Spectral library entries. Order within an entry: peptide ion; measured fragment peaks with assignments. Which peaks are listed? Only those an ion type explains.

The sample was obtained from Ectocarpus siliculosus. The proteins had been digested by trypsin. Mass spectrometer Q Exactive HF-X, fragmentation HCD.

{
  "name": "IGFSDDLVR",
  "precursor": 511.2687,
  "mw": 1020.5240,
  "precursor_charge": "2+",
  "mz": [908.446, 851.422, 704.356, 617.326, 502.298, 387.270, 175.119, 171.113, 143.116, 120.081, 86.097, 72.081],
  "I": [21, 8, 19, 7, 7, 6, 14, 16, 8, 65, 100, 12],
  "ion": ["y_8", "y_7", "y_6", "y_5", "y_4", "y_3", "y_1", "b_2", "a_2", "imm. F", "imm. L/I", "imm. V"]
}
Assignment confidence: confident, 99%

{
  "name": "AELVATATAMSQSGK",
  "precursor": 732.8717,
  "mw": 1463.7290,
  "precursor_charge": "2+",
  "mz": [1264.662, 1151.572, 1133.565, 1052.504, 1034.491, 981.467, 963.459, 880.420, 809.382, 708.335, 637.299, 567.312, 517.748, 506.258, 484.278, 456.283, 419.225, 413.239, 402.199, 401.216, 385.245, 342.204, 314.171, 291.167, 286.177, 284.197, 244.130, 243.133, 226.119, 213.160, 204.135, 201.087, 185.165, 173.092, 171.113, 147.113, 143.118, 130.087, 129.103, 102.055],
  "I": [4, 16, 4, 59, 11, 42, 6, 26, 34, 18, 19, 7, 6, 24, 7, 5, 8, 19, 4, 3, 10, 4, 100, 14, 8, 5, 3, 6, 5, 13, 6, 98, 22, 23, 6, 11, 4, 6, 14, 3],
  "ion": ["y_13", "y_12", "y_12-H2O", "y_11", "y_11-H2O", "y_10", "y_10-H2O", "y_9", "y_8", "y_7", "y_6", "b_6-H2O", "y_11-H2O 2+", "y_5", "b_5", "a_5", "y_4", "b_4", "y_4-NH3", "y_4-H2O", "a_4", "internal ELV", "b_3", "y_3", "a_3", "internal LVA", "internal ATA", "internal EL", "internal ATA-H2O", "internal LV", "y_2", "b_2", "internal LV-CO", "a_2", "internal VA", "y_1", "internal VA-CO", "y_1-NH3", "y_1-H2O", "imm. E"]
}
Assignment confidence: confident, 99%

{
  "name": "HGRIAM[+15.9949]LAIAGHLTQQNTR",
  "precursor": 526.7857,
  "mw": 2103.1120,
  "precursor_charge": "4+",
  "mz": [1107.601, 866.464, 860.459, 747.374, 656.361, 646.327, 629.296, 563.287, 554.308, 522.786, 522.531, 518.270, 511.038, 510.785, 499.264, 486.939, 433.737, 415.562, 398.219, 341.676, 219.080, 215.139, 187.144, 185.129, 175.120, 157.134],
  "I": [11, 11, 39, 100, 10, 39, 10, 9, 39, 13, 19, 26, 14, 17, 10, 8, 48, 19, 17, 14, 17, 12, 30, 14, 22, 17],
  "ion": ["b_11", "b_8", "y_7", "y_6", "y_18 3+", "y_5", "y_5-NH3", "y_10 2+", "b_11 2+", "p-NH3 4+ isotope", "p-NH3 4+", "y_4", "p-CH4SO 4+ isotope", "p-CH4SO 4+", "y_8 2+", "b_14 3+", "b_8 2+", "b_12 3+", "b_7 2+", "b_6 2+", "internal AM[+15.9949]", "internal LT", "internal LT-CO", "internal IA", "y_1", "internal IA-CO"]
}
Assignment confidence: confident, 99%

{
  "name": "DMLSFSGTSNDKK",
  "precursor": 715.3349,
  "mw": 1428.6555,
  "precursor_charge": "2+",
  "mz": [1183.608, 1070.512, 983.482, 836.411, 749.377, 731.377, 649.305, 642.288, 592.304, 591.313, 535.759, 447.194, 445.204, 429.180, 360.160, 275.208, 247.075, 219.080, 201.123, 159.077, 147.113, 130.087, 129.103, 120.081],
  "I": [12, 53, 33, 38, 21, 100, 8, 9, 13, 9, 10, 10, 14, 21, 20, 21, 88, 66, 13, 9, 23, 13, 50, 18],
  "ion": ["y_11", "y_10", "y_9", "y_8", "y_7", "y_7-H2O", "y_12-NH3 2+", "b_12 2+", "y_11 2+", "y_5", "y_10 2+", "b_4", "internal SNDK", "b_4-H2O", "b_3", "y_2", "b_2", "a_2", "internal LS", "internal GT", "y_1", "y_1-NH3", "y_1-H2O", "imm. F"]
}
Assignment confidence: confident, 99%

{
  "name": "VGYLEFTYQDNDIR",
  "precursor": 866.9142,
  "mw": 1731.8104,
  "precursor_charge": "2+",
  "mz": [1413.667, 1300.580, 1282.572, 1171.538, 1024.476, 923.421, 760.357, 632.301, 562.287, 463.219, 433.248, 405.251, 390.203, 343.162, 334.176, 320.160, 288.203, 277.155, 249.160, 243.134, 221.092, 215.139, 175.119, 157.096, 136.076, 129.102, 120.081],
  "I": [10, 34, 8, 47, 66, 32, 19, 12, 5, 8, 6, 11, 6, 6, 12, 50, 48, 7, 12, 15, 8, 7, 29, 5, 100, 18, 16],
  "ion": ["y_11", "y_10", "y_10-H2O", "y_9", "y_8", "y_7", "y_6", "y_5", "b_5", "internal GYLE", "b_4", "a_4", "internal LEF", "internal NDI", "internal GYL", "b_3", "y_2", "internal YL", "internal YL-CO", "internal LE", "internal GY", "internal LE-CO", "y_1", "b_2", "imm. Y", "a_2", "imm. F"]
}
Assignment confidence: confident, 99%